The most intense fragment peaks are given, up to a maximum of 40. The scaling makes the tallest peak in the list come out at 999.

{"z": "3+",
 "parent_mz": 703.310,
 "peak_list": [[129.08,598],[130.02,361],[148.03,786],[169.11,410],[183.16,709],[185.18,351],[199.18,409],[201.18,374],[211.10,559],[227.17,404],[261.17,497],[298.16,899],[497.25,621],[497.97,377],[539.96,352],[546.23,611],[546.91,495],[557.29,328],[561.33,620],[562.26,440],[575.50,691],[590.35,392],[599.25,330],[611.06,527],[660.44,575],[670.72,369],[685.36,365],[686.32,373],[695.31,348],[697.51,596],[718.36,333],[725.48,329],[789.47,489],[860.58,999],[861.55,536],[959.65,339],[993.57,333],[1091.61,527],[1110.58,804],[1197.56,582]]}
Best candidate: none found
Precursor neutral mass: 2106.908 Da

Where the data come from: Sample species: Homo sapiens. Sample details: material: fresh frozen brain tissue; clinical group: normal brain. Instrument of acquisition: Orbitrap Fusion Lumos. The fragment scans are low resolution (about ±0.5 m/z).